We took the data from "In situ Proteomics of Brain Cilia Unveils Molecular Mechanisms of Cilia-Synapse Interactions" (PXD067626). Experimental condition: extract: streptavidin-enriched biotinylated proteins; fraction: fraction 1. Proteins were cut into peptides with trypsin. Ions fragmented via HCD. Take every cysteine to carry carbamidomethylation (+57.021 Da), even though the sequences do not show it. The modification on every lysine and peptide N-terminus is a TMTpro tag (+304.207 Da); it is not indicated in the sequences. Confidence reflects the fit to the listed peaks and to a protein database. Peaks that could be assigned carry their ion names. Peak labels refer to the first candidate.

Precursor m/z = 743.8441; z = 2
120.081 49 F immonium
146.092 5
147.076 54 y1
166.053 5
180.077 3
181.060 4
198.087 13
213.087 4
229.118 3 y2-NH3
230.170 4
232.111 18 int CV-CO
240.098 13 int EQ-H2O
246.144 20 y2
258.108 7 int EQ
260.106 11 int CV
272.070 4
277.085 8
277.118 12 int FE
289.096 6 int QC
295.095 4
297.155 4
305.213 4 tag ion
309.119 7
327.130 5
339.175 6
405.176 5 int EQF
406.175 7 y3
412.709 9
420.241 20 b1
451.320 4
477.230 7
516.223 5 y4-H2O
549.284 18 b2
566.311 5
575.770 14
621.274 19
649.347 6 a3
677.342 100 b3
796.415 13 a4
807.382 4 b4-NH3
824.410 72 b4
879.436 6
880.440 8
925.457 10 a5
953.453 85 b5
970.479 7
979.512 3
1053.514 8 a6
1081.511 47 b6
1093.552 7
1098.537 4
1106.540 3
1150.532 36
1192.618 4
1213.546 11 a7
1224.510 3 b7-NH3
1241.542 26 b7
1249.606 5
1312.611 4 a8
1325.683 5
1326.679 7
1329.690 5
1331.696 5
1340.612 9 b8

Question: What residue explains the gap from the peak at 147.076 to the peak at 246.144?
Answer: The match is valine (V): gap 99.068, residue mass 99.068.

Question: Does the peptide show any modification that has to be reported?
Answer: Negative.

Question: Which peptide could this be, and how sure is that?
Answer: DEQFEQCVQ
Match probability: 0.99

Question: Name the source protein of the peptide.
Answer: Myc box-dependent-interacting protein 1 (Bin1, O08539), residues 41 to 49.

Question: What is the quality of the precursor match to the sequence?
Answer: The deviation from the calculated m/z of 743.8438 is +0.4 ppm.

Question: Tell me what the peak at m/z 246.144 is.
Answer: What appears at m/z 246.144 is y2, namely the last 2 residues (VQ), charge 1+.

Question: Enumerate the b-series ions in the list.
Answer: b1, b2, b3, b4, b5, b6, b7 and b8.